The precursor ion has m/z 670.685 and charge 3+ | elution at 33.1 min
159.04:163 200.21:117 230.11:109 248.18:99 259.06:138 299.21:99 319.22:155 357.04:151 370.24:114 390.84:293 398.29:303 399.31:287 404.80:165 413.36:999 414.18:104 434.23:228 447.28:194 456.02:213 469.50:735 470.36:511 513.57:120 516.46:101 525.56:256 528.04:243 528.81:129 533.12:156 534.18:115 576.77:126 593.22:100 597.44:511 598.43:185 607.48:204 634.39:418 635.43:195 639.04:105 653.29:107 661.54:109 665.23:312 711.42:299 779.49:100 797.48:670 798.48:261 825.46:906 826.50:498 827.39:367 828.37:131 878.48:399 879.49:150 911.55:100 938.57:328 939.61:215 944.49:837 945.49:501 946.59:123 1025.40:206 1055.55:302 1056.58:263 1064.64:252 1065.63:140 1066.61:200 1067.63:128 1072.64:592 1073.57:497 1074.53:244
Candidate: RQIAQNNIQFYTVDATK
Estimated confidence: 99%
Modified residues: none | Chemical formula: C88H140N26O28 | Calculated monoisotopic mass: 2009.0330 Da | Cleavages seen: 11 of 16 | Organism: Ruminiclostridium cellulolyticum | Measured neutral mass: 2009.033 Da
Annotated peaks: 248.18 (y2) | 299.21 (b5(2+)) | 319.22 (y3) | 370.24 (a3) | 398.29 (b3) | 413.36 (b7(2+)) | 434.23 (y4) | 593.22 (y10(2+)) | 597.44 (b5) | 598.43 (b5 isotope) | 607.48 (b10(2+)) | 634.39 (y6) | 635.43 (y6 isotope) | 711.42 (b6) | 797.48 (y7) | 798.48 (y7 isotope) | 825.46 (b7) | 826.50 (b7 isotope) | 938.57 (b8) | 939.61 (b8 isotope) | 944.49 (y8) | 945.49 (y8 isotope) | 1066.61 (b9) | 1067.63 (b9 isotope) | 1072.64 (y9) | 1073.57 (y9 isotope)

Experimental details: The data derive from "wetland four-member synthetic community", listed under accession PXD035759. Recorded for this sample: organism: Ruminiclostridium cellulolyticum + Desulfovibrio vulgaris + Methanospirillum hungatei + Methanosaeta concilii; strain: H10 + Hildenborough + JF-1 + GP6; material: cells (quad-culture cell pellet); medium: modified VM medium with 10 g/L cellulose. Digestion protease: trypsin. Instrument and fragmentation method: LTQ Orbitrap Elite, HCD. The fragment scans are low resolution (about ±0.5 m/z).